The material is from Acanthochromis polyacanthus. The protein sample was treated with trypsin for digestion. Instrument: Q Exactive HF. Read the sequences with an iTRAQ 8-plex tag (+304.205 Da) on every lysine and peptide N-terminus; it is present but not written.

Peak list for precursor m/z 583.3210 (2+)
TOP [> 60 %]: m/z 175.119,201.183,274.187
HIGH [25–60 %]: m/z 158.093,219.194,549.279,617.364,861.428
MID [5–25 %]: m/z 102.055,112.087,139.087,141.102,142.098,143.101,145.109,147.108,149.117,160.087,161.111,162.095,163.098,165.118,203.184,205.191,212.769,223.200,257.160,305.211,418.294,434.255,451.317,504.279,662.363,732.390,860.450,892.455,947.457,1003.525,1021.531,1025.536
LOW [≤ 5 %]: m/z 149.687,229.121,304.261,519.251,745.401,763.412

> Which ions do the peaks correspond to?
102.055 -> E immonium | 112.087 -> R-NH3 immonium | 158.093 -> y1-NH3 | 175.119 -> y1 | 257.160 -> y2-NH3 | 274.187 -> y2 | 305.211 -> cleaved tag | 434.255 -> b1 | 504.279 -> y4 | 549.279 -> b2 | 617.364 -> y5 | 662.363 -> b3 | 732.390 -> y6 | 745.401 -> b4-H2O | 763.412 -> b4 | 892.455 -> b5

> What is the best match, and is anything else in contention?
EDLTEVR
Estimated confidence: 0.99

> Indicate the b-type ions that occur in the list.
b1, b2, b3, b4 and b5.

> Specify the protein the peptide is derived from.
60S acidic ribosomal protein P0 (A0A3Q1EDD3), residues 93 to 99; it is shared, with other genes numbering 1.